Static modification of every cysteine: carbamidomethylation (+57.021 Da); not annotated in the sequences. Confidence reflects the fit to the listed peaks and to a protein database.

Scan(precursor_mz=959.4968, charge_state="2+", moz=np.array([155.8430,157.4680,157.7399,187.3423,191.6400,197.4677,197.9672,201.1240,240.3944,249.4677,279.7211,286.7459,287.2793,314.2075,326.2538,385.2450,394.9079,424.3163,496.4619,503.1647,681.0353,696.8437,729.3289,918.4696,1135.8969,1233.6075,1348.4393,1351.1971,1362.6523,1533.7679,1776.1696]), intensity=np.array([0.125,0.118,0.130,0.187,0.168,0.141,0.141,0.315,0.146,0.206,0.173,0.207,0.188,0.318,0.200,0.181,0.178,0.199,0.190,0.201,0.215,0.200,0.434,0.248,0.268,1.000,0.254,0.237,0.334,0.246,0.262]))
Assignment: SLIATAQTQSQQQTEGVK, toss-up
Labelled peaks: 1233.6075 is y11, 314.2075 is b3, 201.1240 is b2, 385.2450 is b4

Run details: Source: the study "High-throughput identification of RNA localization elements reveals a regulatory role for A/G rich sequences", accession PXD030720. The sample is from Mus musculus. Sample details: material: RNA pull-down eluate from differentiated neuronal cell lysate; extract: desthiobiotinylated RNA affinity purification. Peptides were produced with trypsin as the protease. MS/MS acquired on Q Exactive HF. Peaks come from MaxQuant's processed lists, in which most multiply charged fragments are given as 1+.